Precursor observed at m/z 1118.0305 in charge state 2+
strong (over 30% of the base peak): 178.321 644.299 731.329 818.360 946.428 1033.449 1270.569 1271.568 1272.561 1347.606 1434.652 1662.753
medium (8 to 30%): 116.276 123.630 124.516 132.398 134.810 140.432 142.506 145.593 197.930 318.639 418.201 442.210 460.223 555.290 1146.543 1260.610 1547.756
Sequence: MLNTIDLSSNLSGASSPEQDR [99%]
Matched intensity: 62%; Bond coverage: 12 of 20; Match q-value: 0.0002; Species: Rhodotorula toruloides; Neutral mass: 2234.046 Da; Residues whose order the peaks leave open: M1-T4, S9-N10, G13-A14, P17-E18, Q19-R21
Ion assignments: 418.20 y3, 442.21 b4-H2O, 460.22 b4, 555.29 b5-H2O, 644.30 y5, 731.33 y6, 818.36 y7, 946.43 y9, 1033.45 y10, 1146.54 y11, 1347.61 y13, 1434.65 y14, 1547.76 y15, 1662.75 y16

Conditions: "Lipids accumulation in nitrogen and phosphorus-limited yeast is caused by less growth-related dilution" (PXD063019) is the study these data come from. Species in the dataset: Yarrowia lipolytica and Rhodotorula toruloides. Sample details: strain: IFO0880; material: cells; method: label-free data-dependent acquisition, Orbitrap Fusion Lumos. Digestion: trypsin. Fragmentation: HCD.